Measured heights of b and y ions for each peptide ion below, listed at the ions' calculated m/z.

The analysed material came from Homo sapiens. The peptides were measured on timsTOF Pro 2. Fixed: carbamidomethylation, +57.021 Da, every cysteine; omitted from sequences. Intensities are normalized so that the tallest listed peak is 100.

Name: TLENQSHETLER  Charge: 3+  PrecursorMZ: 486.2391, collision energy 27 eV
215.139;2% (b2),
304.162;2% (y2),
344.182;2% (b3),
392.701;6% (y6++),
405.691;1% (b7++),
417.246;3% (y3),
436.217;5% (y7++),
458.225;3% (b4),
500.246;5% (y8++),
518.293;12% (y4),
520.736;2% (b9++),
557.268;21% (y9++),
586.283;1% (b5),
621.789;100% (y10++),
647.336;15% (y5),
678.331;27% (y11++),
784.395;19% (y6),
810.374;1% (b7),
871.427;13% (y7),
939.417;3% (b8),
999.485;5% (y8),
1040.464;1% (b9),
1113.528;3% (y9),
1242.571;1% (y10)

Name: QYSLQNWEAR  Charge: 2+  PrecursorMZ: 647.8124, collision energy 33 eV
246.156;19% (y2),
292.129;17% (b2),
375.199;25% (y3),
379.161;17% (b3),
492.245;15% (b4),
561.278;67% (y4),
620.304;23% (b5),
675.321;86% (y5),
734.347;7% (b6),
803.379;79% (y6),
916.464;34% (y7),
920.426;6% (b7),
1003.496;100% (y8),
1049.469;2% (b8),
1120.506;12% (b9),
1166.559;18% (y9)

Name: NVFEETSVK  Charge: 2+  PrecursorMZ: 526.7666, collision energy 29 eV
214.119;28% (b2),
333.213;12% (y3),
361.187;8% (b3),
434.261;17% (y4),
490.230;18% (b4),
563.304;35% (y5),
619.272;8% (b5),
692.346;24% (y6),
839.415;100% (y7),
938.483;4% (y8)

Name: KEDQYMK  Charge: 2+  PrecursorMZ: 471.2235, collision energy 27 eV
278.153;23% (y2),
501.230;25% (b4),
569.275;23% (y4),
664.294;39% (b5),
684.302;39% (y5),
795.334;5% (b6),
813.345;100% (y6)

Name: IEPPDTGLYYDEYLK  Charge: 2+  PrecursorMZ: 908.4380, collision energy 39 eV
243.134;66% (b2),
552.266;67% (b5),
552.303;100% (y4),
653.314;71% (b6),
667.330;17% (y5),
823.420;33% (b8),
830.393;67% (y6),
993.456;59% (y7),
1106.540;31% (y8),
1149.546;16% (b10),
1163.562;14% (y9),
1264.573;31% (b11),
1264.610;83% (y10),
1476.689;36% (y12),
1573.742;64% (y13)

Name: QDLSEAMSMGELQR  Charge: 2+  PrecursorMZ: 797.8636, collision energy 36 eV
244.093;22% (b2),
357.177;20% (b3),
416.262;25% (y3),
444.209;26% (b4),
545.304;20% (y4),
573.251;20% (b5),
602.326;43% (y5),
644.289;18% (b6),
733.366;26% (y6),
775.329;30% (b7),
820.398;100% (y7),
862.361;21% (b8),
951.439;33% (y8),
993.402;16% (b9),
1022.476;39% (y9),
1050.423;17% (b10),
1151.518;36% (y10),
1179.466;15% (b11),
1238.550;32% (y11),
1351.634;29% (y12),
1466.661;11% (y13)

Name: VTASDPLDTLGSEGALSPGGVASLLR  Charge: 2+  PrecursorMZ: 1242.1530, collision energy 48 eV
401.287;50% (y3),
474.219;47% (b5),
488.319;61% (y4),
559.356;26% (y5),
684.356;23% (b7),
799.383;38% (b8),
869.520;100% (y9),
900.431;39% (b9),
956.552;85% (y10),
1013.515;59% (b10),
1069.636;26% (y11),
1157.568;50% (b12),
1197.695;37% (y13),
1413.770;33% (y15),
1470.791;33% (y16),
1527.754;29% (b16),
1583.875;64% (y17),
1614.786;33% (b17),
1684.923;24% (y18)

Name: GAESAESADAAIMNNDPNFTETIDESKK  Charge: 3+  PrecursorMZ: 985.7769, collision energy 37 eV
258.108;49% (b3),
345.140;43% (b4),
416.178;67% (b5),
491.282;34% (y4),
545.220;33% (b6),
606.309;16% (y5),
632.252;24% (b7),
703.289;100% (b8),
704.851;87% (y12++),
818.316;42% (b9),
820.441;33% (y7),
876.408;67% (y15++),
889.353;33% (b10),
941.928;64% (y16++),
960.391;43% (b11),
1033.989;71% (y18++),
1050.531;16% (y9),
1069.507;46% (y19++),
1127.021;66% (y20++),
1162.539;9% (y21++),
1206.055;67% (y22++),
1270.577;36% (y23++),
1311.643;17% (y11),
1349.611;19% (y25++),
1408.695;38% (y12),
1414.132;38% (y26++)

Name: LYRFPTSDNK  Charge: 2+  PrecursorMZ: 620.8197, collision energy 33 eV
261.156;19% (y2),
376.183;33% (y3),
564.262;49% (y5),
661.315;34% (y6),
677.377;29% (b5),
865.457;36% (b7),
964.485;20% (y8),
980.484;100% (b8),
1127.548;27% (y9)

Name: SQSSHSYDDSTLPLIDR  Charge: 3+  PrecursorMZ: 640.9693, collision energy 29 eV
290.146;6% (y2),
307.187;16% (y5++),
363.729;10% (y6++),
403.230;10% (y3),
504.189;6% (b9++),
516.314;13% (y4),
547.705;11% (b10++),
598.229;9% (b11++),
613.367;100% (y5),
614.253;7% (b6),
654.771;11% (b12++),
726.451;6% (y6),
766.373;6% (y13++),
777.316;11% (b7),
827.499;1% (y7),
853.405;7% (y15++),
892.343;5% (b8),
914.531;5% (y8),
1007.370;5% (b9),
1094.402;4% (b10),
1144.584;3% (y10),
1195.450;6% (b11),
1308.534;1% (b12)